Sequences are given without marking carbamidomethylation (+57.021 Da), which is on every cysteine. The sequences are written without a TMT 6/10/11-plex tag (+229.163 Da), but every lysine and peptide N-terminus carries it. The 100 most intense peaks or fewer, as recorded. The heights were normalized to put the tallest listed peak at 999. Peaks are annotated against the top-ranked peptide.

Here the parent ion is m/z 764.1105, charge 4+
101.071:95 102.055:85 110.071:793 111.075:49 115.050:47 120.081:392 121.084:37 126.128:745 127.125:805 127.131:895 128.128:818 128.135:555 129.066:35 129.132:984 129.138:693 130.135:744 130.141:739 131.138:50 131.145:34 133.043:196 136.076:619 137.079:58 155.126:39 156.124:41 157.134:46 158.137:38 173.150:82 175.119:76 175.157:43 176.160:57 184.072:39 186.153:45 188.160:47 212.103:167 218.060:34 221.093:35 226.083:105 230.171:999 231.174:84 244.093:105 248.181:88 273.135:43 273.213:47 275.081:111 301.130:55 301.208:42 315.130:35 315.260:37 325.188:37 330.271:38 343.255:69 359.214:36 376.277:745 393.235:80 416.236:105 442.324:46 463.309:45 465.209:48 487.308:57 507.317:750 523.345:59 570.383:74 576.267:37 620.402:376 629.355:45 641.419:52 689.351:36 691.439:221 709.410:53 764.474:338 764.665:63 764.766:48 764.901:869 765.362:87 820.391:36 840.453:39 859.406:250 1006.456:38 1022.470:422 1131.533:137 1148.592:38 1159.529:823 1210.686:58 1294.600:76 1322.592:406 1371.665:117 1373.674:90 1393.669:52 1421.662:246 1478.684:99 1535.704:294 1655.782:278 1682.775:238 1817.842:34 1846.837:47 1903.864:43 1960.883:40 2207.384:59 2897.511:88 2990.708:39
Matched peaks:
102.055	immonium E
110.071	immonium H
111.075	immonium H 13C
115.050	internal GG
120.081	immonium F
121.084	immonium F 13C
126.128	reporter
127.125	reporter
127.131	reporter
128.128	reporter
128.135	reporter
129.132	reporter
129.138	reporter
130.135	reporter
130.141	reporter
131.138	reporter
131.145	reporter
133.043	immonium C(cam)
136.076	immonium Y
137.079	immonium Y 13C
218.060	internal GC
221.093	internal YG
226.083	internal NE-H2O
230.171	whole tag
231.174	whole tag 13C
244.093	internal NE
273.135	internal YH-CO
275.081	internal CN
301.130	internal YH
315.130	internal NEA
376.277	y1
393.235	b1
507.317	y2
620.402	y3
691.439	y4
859.406	b5
1022.470	b6
1131.533	a7
1159.529	b7
1294.600	a8
1322.592	b8
1371.665	y10
1393.669	a9
1421.662	b9
1478.684	b10
1535.704	b11
1682.775	b12
Proposed peptide: YYSSEYHYVGGFYGGCNEALMK
Estimated confidence: very strong
Other contenders: none close
Modified residues: only the fixed ones | Formula: C134[13C]8H199N29[15N]2O40S2 | Theoretical neutral mass: 3052.4141 Da | Mass error: -0.4 ppm | Bond coverage: 13 of 21 | Protein's organism: Homo sapiens | Observed mass: 3052.413 Da | Residues whose order the peaks leave open: Y2-E5, Y13-E18

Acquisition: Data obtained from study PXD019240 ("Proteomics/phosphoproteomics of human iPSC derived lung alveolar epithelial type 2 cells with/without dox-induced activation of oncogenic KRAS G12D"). This one is from Homo sapiens. Experimental condition: strain: iPSC line with NKX2-1 GFP and SFTPC tdTomato reporters; material: iPSC-derived alveolar epithelial type 2 cells; genotype: doxycycline-inducible KRAS G12D in AAVS1; extract: whole proteome; tmt mix: doxycycline vs vehicle. Enzyme: trypsin. Analysis was carried out on Q Exactive HF-X. Fragment peaks have been charge-reduced to 1+ wherever their charge could be determined.